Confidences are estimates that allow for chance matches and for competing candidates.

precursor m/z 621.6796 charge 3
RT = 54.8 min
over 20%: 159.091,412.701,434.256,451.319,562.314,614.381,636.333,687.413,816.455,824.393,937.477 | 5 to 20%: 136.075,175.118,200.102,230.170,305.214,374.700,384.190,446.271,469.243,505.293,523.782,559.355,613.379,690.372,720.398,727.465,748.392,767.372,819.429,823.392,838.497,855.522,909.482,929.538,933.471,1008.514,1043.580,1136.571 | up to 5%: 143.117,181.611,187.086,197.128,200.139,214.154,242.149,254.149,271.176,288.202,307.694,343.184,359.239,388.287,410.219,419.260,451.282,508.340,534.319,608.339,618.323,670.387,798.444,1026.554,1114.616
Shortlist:
1. [+304.2071]-EAMMGLAQLYK[+304.2071] 0.50
2. [+304.2071]-EAMMGLAQIYK[+304.2071] 0.50
Mass alone cannot separate the I and L versions.
Neutral mass: 1862.017 Da
Ions assigned, taking the likeliest candidate: 136.075 (imm. Y) | 200.102 (internal AQ) | 214.154 (internal QL-CO) | 242.149 (internal QL) | 305.214 (whole tag) | 307.694 (y2++) | 434.256 (b1) | 451.319 (y1) | 505.293 (b2) | 608.339 (a3) | 614.381 (y2) | 618.323 (b3-H2O) | 636.333 (b3) | 727.465 (y3) | 767.372 (b4) | 824.393 (b5) | 838.497 (y4-NH3) | 855.522 (y4) | 909.482 (a6) | 937.477 (b6) | 1008.514 (b7) | 1136.571 (b8)
Likely also present: [+304.2071]-EQWANLEQLSAIR, charge 3, m/z 621.34; its peaks: 175.118 (y1) | 288.202 (y2) | 359.239 (y3) | 446.271 (y4) | 559.355 (y5) | 562.314 (b2) | 687.413 (y6) | 748.392 (b3) | 816.455 (y7) | 819.429 (b4) | 929.538 (y8) | 933.471 (b5) | 1043.580 (y9) | 1114.616 (y10)

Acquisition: Sample source (organism): Homo sapiens. The sample: material: Merkel cell carcinoma cells. Proteins were subjected to digestion with trypsin. Instrument: Orbitrap Eclipse; fragmentation: HCD.